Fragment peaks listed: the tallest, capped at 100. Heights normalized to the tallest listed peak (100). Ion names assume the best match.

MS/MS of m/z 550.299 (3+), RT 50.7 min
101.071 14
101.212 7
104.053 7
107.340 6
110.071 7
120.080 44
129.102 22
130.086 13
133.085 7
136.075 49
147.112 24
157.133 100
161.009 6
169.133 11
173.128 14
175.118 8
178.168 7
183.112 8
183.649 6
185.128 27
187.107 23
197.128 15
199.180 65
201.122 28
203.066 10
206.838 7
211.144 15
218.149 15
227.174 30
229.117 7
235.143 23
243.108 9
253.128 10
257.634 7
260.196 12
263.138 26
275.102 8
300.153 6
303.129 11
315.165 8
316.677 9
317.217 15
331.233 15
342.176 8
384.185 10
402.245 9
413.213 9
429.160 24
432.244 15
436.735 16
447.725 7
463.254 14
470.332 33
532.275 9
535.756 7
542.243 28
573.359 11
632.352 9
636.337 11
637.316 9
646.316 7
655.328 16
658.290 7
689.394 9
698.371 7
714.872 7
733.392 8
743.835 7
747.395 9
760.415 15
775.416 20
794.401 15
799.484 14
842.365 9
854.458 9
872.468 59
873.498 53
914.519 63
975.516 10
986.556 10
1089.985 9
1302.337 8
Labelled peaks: {"y(8)": 872.468, "imm. Y": 136.075, "y(2)-NH3": 201.122, "int PSDEI": 542.243, "b(2)": 263.138, "y(1)": 147.112, "int PSDE": 429.160, "a(2)": 235.143, "y(1)-H2O": 129.102, "y(7)": 775.416, "int PSDEIL": 655.328, "y(8) 2+": 436.735, "y(2)": 218.149, "y(3)": 331.233, "b(4)": 463.254, "y(1)-NH3": 130.086, "int TSN": 303.129, "y(5)": 573.359, "y(8)-H2O": 854.458, "b(5)-H2O": 532.275, "int SNL": 315.165, "b(6)-H2O": 646.316}
Assignment: VYVTSNLPSDEILAK
Confidence: 99%
Competing matches: n/a
Modified residues: none; Share of listed intensity explained: 33%; Source protein: Copper transport protein ATOX1 (LOC116308773, A0A6P8J5W7); Protein positions: 42-56; Observed mass: 1647.875 Da

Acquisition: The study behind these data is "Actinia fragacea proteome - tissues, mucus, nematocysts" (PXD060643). The sample material stems from Actinia fragacea. For digestion, trypsin was used. For these measurements the instrument was Q Exactive HF.